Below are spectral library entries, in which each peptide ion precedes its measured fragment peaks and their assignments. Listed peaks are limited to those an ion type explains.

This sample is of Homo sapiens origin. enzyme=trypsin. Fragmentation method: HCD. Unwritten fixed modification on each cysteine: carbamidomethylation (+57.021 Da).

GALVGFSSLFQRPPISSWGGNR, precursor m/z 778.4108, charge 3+
> (101.072, 5) = a2
> (120.081, 6) = immonium F
> (129.066, 3) = b2
> (159.092, 5) = immonium W
> (175.119, 3) = y1
> (183.150, 3) = internal PI-CO
> (185.165, 5) = internal LV-CO
> (211.144, 3) = internal PI
> (213.160, 2) = internal LV
> (214.155, 2) = a3
> (242.150, 34) = b3
> (270.182, 2) = internal LVG
> (298.176, 7) = internal PIS
> (313.224, 7) = a4
> (341.219, 4) = b4
> (517.315, 3) = a6
> (535.774, 3) = y10²⁺
> (545.309, 2) = b6
> (613.824, 7) = y11²⁺
> (677.854, 6) = y12²⁺
> (751.388, 18) = y13²⁺
> (763.349, 3) = y7
> (772.742, 4) = parent-NH3³⁺
> (807.929, 9) = y14²⁺
> (851.446, 15) = y15²⁺
> (886.454, 1) = y16-NH3²⁺
> (894.963, 35) = y16²⁺
> (968.497, 18) = y17²⁺
> (988.002, 2) = y18-H2O²⁺
> (988.502, 5) = y18-NH3²⁺
> (997.008, 100) = y18²⁺
> (1046.542, 19) = y19²⁺
> (1070.538, 5) = y10
Confidence: 99%

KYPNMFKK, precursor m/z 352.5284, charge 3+
> (120.081, 32) = immonium F
> (129.102, 100) = y1-H2O
> (130.086, 14) = y1-NH3
> (136.076, 36) = immonium Y
> (147.113, 20) = y1
> (184.108, 2) = internal PN-CO
> (211.641, 4) = y3²⁺
> (212.103, 25) = internal PN
> (233.128, 4) = internal YP-CO
> (246.090, 2) = internal NM
> (257.196, 4) = y2-H2O
> (258.181, 2) = y2-NH3
> (261.121, 5) = internal YP
> (274.154, 9) = b2-H2O
> (275.139, 21) = b2-NH3
> (275.207, 19) = y2
> (276.170, 22) = internal FK
> (277.163, 2) = y4²⁺
> (292.166, 16) = b2
> (343.144, 7) = internal PNM
> (346.853, 39) = parent-NH3³⁺
> (372.190, 5) = b3-NH3
> (374.197, 14) = y6-NH3²⁺
> (375.163, 5) = internal YPN
> (382.710, 44) = y6²⁺
> (389.218, 4) = b3
> (393.158, 4) = internal NMF
> (422.276, 39) = y3
> (455.728, 11) = y7-NH3²⁺
> (464.241, 27) = y7²⁺
> (486.234, 27) = b4-NH3
> (490.210, 7) = internal PNMF
> (503.261, 15) = b4
> (506.203, 2) = internal YPNM
> (553.317, 18) = y4
> (617.268, 2) = b5-NH3
> (634.298, 2) = b5
> (650.333, 6) = y5-NH3
> (667.360, 18) = y5
> (747.382, 2) = y6-NH3
> (764.414, 17) = y6
> (781.370, 2) = b6
Confidence: 99%